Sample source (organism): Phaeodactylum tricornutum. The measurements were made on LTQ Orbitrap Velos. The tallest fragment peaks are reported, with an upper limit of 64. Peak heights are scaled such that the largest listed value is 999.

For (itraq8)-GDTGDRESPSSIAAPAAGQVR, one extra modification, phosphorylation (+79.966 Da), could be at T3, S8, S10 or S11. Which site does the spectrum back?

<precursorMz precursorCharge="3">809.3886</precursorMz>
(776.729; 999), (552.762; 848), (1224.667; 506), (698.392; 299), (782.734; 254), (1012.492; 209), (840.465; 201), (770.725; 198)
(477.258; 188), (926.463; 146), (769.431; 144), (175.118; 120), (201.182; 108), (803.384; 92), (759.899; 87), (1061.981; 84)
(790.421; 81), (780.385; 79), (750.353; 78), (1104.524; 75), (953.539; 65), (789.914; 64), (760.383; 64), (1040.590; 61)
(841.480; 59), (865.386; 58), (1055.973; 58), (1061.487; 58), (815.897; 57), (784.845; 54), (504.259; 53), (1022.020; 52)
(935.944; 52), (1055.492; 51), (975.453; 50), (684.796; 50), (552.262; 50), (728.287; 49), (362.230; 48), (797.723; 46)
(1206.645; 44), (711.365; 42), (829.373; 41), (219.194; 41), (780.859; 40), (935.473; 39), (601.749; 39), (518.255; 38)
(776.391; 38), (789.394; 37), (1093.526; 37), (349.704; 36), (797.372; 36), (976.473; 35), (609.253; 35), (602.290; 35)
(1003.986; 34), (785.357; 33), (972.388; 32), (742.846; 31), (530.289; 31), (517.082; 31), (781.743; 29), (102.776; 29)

It sits on S8: (itraq8)-GDTGDRES(ph)PSSIAAPAAGQVR. A modification at S8 accounts for b_8++ at 601.749 and y_13 at 1224.667, whereas one at S10 does not. Compatible with b_8++ at 601.749, y_11 at 1040.590 and y_13 at 1224.667: S8. Not compatible: S11. b_7++ at 518.255 and b_5 at 750.353 can be matched with the modification on S8, but not with it on T3.

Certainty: confident
Assigned peaks: 175.118 -> y_1, 698.392 -> y_7, 349.704 -> y_7++, 769.431 -> y_8, 840.465 -> y_9, 953.539 -> y_10, 1040.590 -> y_11, 1224.667 -> y_13, 975.453 -> y_19++, 362.230 -> b_1, 477.258 -> b_2, 750.353 -> b_5, 518.255 -> b_7++, 601.749 -> b_8++, 829.373 -> b_13++, 1206.645 -> y_13-H2O, 789.914 -> y_16-H3PO4++, 926.463 -> y_19-H3PO4++, 1104.524 -> b_8-H3PO4, 552.762 -> b_8-H3PO4++, 684.796 -> b_10-H2O++, 728.287 -> b_11-H2O++, 784.845 -> b_12-H2O++, 780.385 -> b_13-H3PO4++, 815.897 -> b_14-H3PO4++, 935.473 -> b_17-H3PO4++, 776.729 -> p-H3PO4+++, 803.384 -> p-H2O+++, 785.357 -> b_12-H2O++ isotope, 790.421 -> y_16-H3PO4++ isotope, 841.480 -> y_9 isotope